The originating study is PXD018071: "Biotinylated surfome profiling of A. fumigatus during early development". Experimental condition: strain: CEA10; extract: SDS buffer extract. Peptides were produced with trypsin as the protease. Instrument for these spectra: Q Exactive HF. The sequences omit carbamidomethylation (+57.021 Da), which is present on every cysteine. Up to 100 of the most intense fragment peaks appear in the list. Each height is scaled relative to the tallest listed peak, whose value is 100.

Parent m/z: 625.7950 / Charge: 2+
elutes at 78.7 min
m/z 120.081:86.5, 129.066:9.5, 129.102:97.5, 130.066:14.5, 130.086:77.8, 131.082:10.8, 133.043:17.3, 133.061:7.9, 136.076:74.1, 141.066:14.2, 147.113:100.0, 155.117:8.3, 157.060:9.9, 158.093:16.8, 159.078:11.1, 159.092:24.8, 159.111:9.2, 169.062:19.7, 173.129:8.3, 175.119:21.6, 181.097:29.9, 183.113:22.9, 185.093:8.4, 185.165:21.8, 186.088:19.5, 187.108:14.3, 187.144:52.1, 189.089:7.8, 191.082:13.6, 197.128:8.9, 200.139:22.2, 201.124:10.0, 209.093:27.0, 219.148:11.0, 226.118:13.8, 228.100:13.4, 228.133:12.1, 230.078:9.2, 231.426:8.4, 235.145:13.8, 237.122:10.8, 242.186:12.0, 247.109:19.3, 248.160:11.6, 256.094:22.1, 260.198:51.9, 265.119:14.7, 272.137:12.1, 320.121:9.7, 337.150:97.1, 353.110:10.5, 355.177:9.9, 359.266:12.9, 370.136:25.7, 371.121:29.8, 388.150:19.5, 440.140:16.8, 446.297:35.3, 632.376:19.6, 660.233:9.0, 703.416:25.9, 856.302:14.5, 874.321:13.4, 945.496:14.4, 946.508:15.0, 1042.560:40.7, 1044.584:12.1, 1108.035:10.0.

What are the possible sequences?
1. QGSDCAWSVLK | firm, 99%

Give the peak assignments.
y1+ (147.113) | y2+ (260.198) | y3+ (359.266) | y4+ (446.297) | y5+ (632.376) | y6+ (703.416) | b2+ (186.088) | b4+ (388.150) | y1-H2O+ (129.102) | y1-NH3+ (130.086) | y2-H2O+ (242.186) | b2-NH3+ (169.062) | b3-NH3+ (256.094) | b4-H2O+ (370.136) | b4-NH3+ (371.121) | b8-H2O+ (874.321) | a2+ (158.093) | immonium C(cam) (133.043) | immonium W (159.092)

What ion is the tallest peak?
The signal at m/z 147.113 is annotated y1+: the last residue (K), charge 1+.